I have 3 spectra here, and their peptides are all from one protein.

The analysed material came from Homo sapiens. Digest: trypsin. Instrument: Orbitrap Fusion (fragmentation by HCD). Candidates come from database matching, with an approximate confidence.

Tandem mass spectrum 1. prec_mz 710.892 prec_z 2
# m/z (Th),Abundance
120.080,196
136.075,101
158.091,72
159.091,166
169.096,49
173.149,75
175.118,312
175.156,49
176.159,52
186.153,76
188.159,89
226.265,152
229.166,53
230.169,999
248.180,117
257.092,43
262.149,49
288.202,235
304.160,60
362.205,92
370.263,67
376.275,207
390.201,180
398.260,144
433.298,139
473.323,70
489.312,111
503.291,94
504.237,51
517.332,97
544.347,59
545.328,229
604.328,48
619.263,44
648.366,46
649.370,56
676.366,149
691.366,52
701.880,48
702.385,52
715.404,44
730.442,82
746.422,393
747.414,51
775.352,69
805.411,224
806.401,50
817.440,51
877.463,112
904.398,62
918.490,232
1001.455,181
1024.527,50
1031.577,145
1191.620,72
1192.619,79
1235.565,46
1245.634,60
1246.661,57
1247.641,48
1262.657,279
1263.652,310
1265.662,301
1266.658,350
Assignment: [TMT6plex]-C[Carbamidomethyl]LTSNLLQSR, secure, 99%
Labelled peaks:
175.12  y1
262.15  y2
817.44  y7
390.20  b1
503.29  b2
604.33  b3
691.37  b4
805.41  b5
918.49  b6
1031.58  b7
1246.66  b9
158.09  y1-NH3
362.21  a1
701.88  precursor-H2O 2+
702.39  precursor-NH3 2+
230.17  tag ion

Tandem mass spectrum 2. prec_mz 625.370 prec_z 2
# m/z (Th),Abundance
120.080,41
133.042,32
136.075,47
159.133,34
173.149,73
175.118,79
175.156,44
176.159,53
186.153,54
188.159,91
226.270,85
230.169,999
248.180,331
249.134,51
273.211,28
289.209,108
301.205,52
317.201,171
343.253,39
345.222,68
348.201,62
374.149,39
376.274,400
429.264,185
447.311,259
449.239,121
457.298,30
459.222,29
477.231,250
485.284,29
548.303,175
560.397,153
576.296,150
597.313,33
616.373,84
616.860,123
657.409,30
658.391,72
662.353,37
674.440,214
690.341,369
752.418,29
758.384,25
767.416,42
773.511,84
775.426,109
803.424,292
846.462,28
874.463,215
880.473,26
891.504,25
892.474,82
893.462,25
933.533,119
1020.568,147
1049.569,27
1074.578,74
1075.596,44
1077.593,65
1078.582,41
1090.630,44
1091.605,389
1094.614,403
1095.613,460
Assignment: [TMT6plex]-SC[Carbamidomethyl]VNLAK[TMT6plex], secure, 99%
Labelled peaks:
376.27  y1
447.31  y2
560.40  y3
674.44  y4
773.51  y5
933.53  y6
317.20  b1
477.23  b2
576.30  b3
690.34  b4
803.42  b5
874.46  b6
657.41  y4-NH3
459.22  b2-H2O
289.21  a1
449.24  a2
548.30  a3
775.43  a5
846.46  a6
616.86  precursor-NH3 2+
374.15  internal C[Carbamidomethyl]VN
133.04  C(cam) immonium
230.17  tag ion

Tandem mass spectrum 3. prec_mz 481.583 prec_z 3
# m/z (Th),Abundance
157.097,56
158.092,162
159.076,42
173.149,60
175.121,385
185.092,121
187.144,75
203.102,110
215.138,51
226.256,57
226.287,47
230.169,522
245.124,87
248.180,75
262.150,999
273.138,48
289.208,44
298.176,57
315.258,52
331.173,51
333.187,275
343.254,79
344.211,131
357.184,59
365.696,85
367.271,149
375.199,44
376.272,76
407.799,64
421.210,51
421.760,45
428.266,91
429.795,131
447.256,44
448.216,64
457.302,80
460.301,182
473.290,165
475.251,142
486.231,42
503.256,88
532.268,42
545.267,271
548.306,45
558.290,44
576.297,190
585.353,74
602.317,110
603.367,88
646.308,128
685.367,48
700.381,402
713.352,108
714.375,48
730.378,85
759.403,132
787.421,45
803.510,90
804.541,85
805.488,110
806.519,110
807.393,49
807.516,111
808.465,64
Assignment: [TMT6plex]-NMTHQVQAER, secure, 99%
Labelled peaks:
175.12  y1
375.20  y3
503.26  y4
602.32  y5
730.38  y6
365.70  y6 2+
344.21  b1
475.25  b2
576.30  b3
713.35  b4
357.18  b4 2+
421.21  b5 2+
158.09  y1-NH3
486.23  y4-NH3
558.29  b3-H2O
447.26  a2
548.31  a3
230.17  tag ion

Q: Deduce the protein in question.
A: Serine/threonine-protein kinase greatwall (MASTL, Q96GX5).

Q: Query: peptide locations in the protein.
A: NMTHQVQAER (73-82), CLTSNLLQSR (285-294), SCVNLAK (384-390).

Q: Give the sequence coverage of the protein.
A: Together they cover 27 out of 879 residues (3%).